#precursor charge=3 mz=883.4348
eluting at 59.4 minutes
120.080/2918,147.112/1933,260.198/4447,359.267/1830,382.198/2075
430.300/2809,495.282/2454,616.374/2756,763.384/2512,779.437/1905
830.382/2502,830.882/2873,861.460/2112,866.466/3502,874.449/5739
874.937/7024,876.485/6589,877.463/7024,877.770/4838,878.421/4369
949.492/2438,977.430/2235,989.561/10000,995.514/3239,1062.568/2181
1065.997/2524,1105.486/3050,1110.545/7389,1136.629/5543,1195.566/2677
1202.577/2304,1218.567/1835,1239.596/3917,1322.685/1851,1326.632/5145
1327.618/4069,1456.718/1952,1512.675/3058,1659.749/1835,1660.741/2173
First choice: SIRVFC[+57.0215]IIFGESEDESYWAVLK
Probability correct: 90%
Chemical formula: C122H182N28O36S | Calculated monoisotopic mass: 2647.2992 Da | Mass error: -6.3 ppm | Backbone bonds with an ion: 15 of 21 | Residues the ladder does not order: S1-C6, G10-E11
Peak annotations: immonium F (120.080); y1+ (147.112); y2+ (260.198); y3+ (359.267); b6++ (382.198); y4+ (430.300); b8++ (495.282); y5+ (616.374); b6+ (763.384); y6+ (779.437); y14++ (830.382); y14++ isotope (830.882); y7+ (866.466); b7+ (876.485); parent-NH3+++ (877.770); y15-NH3++ (878.421); b8+ (989.561); y8+ (995.514); y9+ (1110.545); b9+ (1136.629); y10+ (1239.596); b11+ (1322.685); y11+ (1326.632); y13+ (1512.675); y14+ (1659.749); y14+ isotope (1660.741)

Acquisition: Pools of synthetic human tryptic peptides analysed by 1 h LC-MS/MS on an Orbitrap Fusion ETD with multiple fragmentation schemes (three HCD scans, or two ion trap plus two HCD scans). Recorded for this sample: run type: standard. These are HCD spectra. The peptides are synthetic standards.